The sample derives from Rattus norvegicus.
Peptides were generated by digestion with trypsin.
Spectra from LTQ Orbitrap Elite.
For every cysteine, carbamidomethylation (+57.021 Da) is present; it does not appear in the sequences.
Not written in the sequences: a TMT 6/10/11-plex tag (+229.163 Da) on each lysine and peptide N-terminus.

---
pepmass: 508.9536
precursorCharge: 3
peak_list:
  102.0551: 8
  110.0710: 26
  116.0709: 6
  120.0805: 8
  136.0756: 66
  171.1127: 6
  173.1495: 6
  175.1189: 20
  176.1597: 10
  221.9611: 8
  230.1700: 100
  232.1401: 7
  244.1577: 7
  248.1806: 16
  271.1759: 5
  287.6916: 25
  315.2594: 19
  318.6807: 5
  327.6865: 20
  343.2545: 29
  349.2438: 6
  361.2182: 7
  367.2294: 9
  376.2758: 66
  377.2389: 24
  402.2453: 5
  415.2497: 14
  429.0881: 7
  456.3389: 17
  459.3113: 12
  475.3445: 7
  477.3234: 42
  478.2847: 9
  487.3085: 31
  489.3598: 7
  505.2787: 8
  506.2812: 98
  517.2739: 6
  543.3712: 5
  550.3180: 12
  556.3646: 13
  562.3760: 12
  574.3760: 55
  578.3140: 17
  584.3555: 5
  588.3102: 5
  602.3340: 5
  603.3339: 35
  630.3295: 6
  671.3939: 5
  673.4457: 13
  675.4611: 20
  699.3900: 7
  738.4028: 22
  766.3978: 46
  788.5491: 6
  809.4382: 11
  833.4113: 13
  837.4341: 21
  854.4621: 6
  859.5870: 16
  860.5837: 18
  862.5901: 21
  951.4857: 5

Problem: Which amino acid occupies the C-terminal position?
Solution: That is lysine (K).

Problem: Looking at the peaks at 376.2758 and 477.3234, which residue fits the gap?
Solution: Observed 101.0476, residue mass 101.0477, matched to threonine (T).

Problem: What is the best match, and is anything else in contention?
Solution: FEPYANPTK
Match probability: 99%
Also possible: none found

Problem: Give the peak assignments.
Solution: 102.0551 (imm(E)) | 120.0805 (imm(F)) | 136.0756 (imm(Y)) | 230.1700 (tag ion) | 287.6916 (y3++) | 349.2438 (a1) | 376.2758 (y1) | 377.2389 (b1) | 459.3113 (y2-H2O) | 477.3234 (y2) | 478.2847 (a2) | 506.2812 (b2) | 556.3646 (y3-H2O) | 574.3760 (y3) | 603.3339 (b3) | 671.3939 (y4-NH3) | 738.4028 (a4) | 766.3978 (b4) | 809.4382 (a5) | 837.4341 (b5) | 951.4857 (b6)

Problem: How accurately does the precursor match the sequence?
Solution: theoretical_mz=508.9536; error=0.0 ppm.

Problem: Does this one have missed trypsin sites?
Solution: None were missed.